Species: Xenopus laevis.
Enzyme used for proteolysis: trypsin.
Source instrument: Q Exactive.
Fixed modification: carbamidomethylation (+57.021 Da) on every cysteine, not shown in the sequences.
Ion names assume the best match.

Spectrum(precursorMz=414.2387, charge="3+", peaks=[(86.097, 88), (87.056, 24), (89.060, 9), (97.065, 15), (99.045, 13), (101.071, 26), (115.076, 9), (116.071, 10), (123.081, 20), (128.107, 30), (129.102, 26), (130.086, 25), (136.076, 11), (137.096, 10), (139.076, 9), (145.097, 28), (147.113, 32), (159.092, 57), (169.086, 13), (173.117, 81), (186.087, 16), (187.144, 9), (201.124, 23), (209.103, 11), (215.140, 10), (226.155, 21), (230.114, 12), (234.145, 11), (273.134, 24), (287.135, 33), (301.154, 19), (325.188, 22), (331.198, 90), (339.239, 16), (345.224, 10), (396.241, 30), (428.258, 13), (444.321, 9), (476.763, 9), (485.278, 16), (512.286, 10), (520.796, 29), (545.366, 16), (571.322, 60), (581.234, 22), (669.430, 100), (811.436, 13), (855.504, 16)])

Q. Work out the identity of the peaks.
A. y1 147.11; y2 234.15; y3 331.20; y6 669.43; y7 855.50; y7²⁺ 428.26; y8²⁺ 485.28; y9²⁺ 520.80; y10²⁺ 571.32; b2 201.12; y1-H2O 129.10; y1-NH3 130.09; y8-NH3²⁺ 476.76; y9-NH3²⁺ 512.29; AN internal 186.09; PK internal 226.16; TAN internal 287.14; PKI internal 339.24; imm L/I 86.10; imm N 87.06; imm W 159.09

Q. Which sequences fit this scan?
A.
1. VTANWPKIPSK | 0.99

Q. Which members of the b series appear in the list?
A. b2.